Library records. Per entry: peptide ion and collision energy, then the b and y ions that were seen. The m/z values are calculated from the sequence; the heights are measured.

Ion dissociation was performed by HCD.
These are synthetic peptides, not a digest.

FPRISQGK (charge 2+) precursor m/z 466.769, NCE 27
"786.426","99" [b7]
"785.463","55" [y7]
"729.404","98" [b6]
"688.410","17" [y6]
"601.346","35" [b5]
"532.309","14" [y5]
"514.314","15" [b4]
"419.225","15" [y4]
"401.230","15" [b3]
"393.235","100" [y7++]
"344.709","4" [y6++]
"332.193","4" [y3]
"245.128","5" [b2]
"204.134","78" [y2]
"147.113","60" [y1]

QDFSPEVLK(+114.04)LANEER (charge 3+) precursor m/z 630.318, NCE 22
"1086.590","4" [y8]
"973.506","8" [y7]
"916.441","8" [b8]
"880.944","12" [y14++]
"823.431","32" [y13++]
"803.357","12" [b7]
"749.897","26" [y12++]
"731.368","37" [y6]
"706.381","100" [y11++]
"704.289","4" [b6]
"657.854","2" [y10++]
"618.284","49" [y5]
"593.333","7" [y9++]
"579.793","2" [b9++]
"547.247","32" [y4]
"543.799","19" [y8++]
"487.257","23" [y7++]
"478.193","5" [b4]
"391.161","4" [b3]
"366.188","3" [y6++]
"309.646","1" [y5++]
"304.162","6" [y2]
"244.093","11" [b2]
"175.119","4" [y1]

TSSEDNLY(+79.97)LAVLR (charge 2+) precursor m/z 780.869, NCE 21
"1386.619","5" [b12]
"1372.651","6" [y11]
"1285.619","12" [y10]
"1273.535","20" [b11]
"1174.466","15" [b10]
"1156.576","36" [y9]
"1041.549","27" [y8]
"990.345","7" [b8]
"927.506","25" [y7]
"814.422","74" [y6]
"747.316","15" [b7]
"686.829","100" [y11++]
"643.313","7" [y10++]
"634.231","5" [b6]
"571.393","30" [y5]
"520.189","25" [b5]
"458.309","22" [y4]
"405.162","14" [b4]
"387.271","32" [y3]
"288.203","41" [y2]
"189.087","7" [b2]
"175.119","23" [y1]